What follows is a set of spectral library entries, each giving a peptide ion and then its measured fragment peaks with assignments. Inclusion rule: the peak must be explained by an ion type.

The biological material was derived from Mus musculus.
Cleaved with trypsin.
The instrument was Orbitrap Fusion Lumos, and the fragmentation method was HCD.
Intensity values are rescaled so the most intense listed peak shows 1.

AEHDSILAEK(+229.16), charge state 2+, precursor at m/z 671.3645
689.44; 1.000 y4 / 576.36; 0.785 y3 / 889.56; 0.501 y6 / 253.09; 0.497 int(HD) / 1004.58; 0.496 y7
376.28; 0.414 y1 / 505.32; 0.365 y2 / 230.17; 0.290 whole tag / 802.52; 0.281 y5 / 453.17; 0.259 b4
338.15; 0.246 b3 / 540.21; 0.243 b5 / 522.19; 0.217 b5-H2O / 320.14; 0.174 b3-H2O / 340.13; 0.150 int(HDS)
635.28; 0.133 b6-H2O / 653.29; 0.107 b6 / 322.11; 0.097 int(HDS-H2O) / 267.11; 0.084 int(EH) / 249.10; 0.078 int(EH-H2O)
453.21; 0.071 int(HDSI) / 625.29; 0.068 a6 / 571.32; 0.067 y8++ / 382.14; 0.054 int(EHD) / 512.21; 0.054 a5
487.31; 0.051 y2-H2O / 766.37; 0.049 b7 / 871.54; 0.047 y6-H2O / 364.13; 0.044 int(EHD-H2O) / 173.09; 0.043 a2
How sure: secure, 99%